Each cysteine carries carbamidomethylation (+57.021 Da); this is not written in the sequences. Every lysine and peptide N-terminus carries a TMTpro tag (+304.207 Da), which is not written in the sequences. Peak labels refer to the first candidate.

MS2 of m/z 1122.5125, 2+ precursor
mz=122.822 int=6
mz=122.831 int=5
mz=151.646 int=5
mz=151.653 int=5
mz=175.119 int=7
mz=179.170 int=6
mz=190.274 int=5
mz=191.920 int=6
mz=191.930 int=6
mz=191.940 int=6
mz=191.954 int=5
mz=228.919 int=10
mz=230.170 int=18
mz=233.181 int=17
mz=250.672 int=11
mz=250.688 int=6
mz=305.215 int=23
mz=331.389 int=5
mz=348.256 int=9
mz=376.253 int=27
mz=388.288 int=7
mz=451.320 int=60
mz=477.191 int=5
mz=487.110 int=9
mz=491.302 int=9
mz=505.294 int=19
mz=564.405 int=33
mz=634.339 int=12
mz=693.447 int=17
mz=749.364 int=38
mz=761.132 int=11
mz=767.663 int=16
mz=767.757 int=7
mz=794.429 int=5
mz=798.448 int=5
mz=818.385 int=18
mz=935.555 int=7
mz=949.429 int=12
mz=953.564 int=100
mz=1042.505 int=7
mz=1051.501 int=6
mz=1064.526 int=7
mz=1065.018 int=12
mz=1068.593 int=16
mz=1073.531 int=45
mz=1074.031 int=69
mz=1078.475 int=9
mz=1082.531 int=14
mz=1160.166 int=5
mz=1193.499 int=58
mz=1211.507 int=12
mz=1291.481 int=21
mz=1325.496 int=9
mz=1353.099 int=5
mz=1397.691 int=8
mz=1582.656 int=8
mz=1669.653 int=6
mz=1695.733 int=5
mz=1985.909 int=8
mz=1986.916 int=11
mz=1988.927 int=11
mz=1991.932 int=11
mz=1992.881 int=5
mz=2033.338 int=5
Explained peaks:
mz,ion
451.320,y1 +K
564.405,y2 +L
693.447,y3 +E
953.564,y5 +PY
1068.593,y6 +D
376.253,b1 +A
505.294,b2 +E
634.339,b3 +E
749.364,b4 +D
1291.481,b8
935.555,y5-H2O
1397.691,y9-H3PO4
818.385,b5-H3PO4
949.429,b6-H3PO4
1078.475,b7-H3PO4
1193.499,b8-H3PO4
1582.656,b11-H3PO4
1695.733,b12-H3PO4
348.256,a1
1073.531,precursor-H3PO4 2+
305.215,cleaved tag
1074.031,precursor-H3PO4 2+ iso1
Likeliest peptide: AEEDS[Phospho]MEDPYELK - very high, 99%
Chemical formula: C81[13C]14H149N16[15N]4O37PS
Mass error: -4.3 ppm
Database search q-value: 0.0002
Protein match: Protein piccolo (Pclo, Q9QYX7)
Taxon: Mus musculus
Observed mass: 2243.010 Da
Residues the ladder does not order: S5-E7, P9-Y10

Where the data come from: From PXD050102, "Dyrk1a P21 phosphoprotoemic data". Organism of origin: Mus musculus. Sample details: material: whole brain; time: postnatal day 21; extract: phosphopeptide immunoaffinity enrichment. Digestion: trypsin. Fragment spectra were generated by HCD and measured on Orbitrap Fusion.